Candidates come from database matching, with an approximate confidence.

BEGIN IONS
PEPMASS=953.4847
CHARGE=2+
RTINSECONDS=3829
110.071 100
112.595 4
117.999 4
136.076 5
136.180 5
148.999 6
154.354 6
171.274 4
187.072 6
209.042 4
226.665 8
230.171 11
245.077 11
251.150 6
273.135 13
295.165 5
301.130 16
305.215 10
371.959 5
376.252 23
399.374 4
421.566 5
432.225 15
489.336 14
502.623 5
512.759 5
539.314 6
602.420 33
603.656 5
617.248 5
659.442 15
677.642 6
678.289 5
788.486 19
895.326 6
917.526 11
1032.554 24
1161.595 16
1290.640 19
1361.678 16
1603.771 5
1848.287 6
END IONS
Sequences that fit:
1. (+304.21)-AIVAEEDEEGRLDR (99%)
Modifications: a TMTpro tag on the N-terminus
Formula: C73[13C]7H133N21[15N]2O30
Monoisotopic mass: 1904.9764 Da
Bonds covered: 8 of 13
Precursor neutral mass: 1904.955 Da
Fragment ions: 1032.55 [b7], 376.25 [b1], 788.49 [b5], 1290.64 [b9], 1161.60 [b8], 659.44 [b4], 489.34 [b2], 917.53 [b6], 305.22 [whole tag]

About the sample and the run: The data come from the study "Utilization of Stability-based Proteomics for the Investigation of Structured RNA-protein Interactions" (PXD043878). The sample analysed here came from Homo sapiens. Conditions of this sample: strain: LNCaP; material: nuclear lysate. The proteins underwent trypsin digestion. The instrument was Orbitrap Exploris 480, and the fragmentation method was HCD.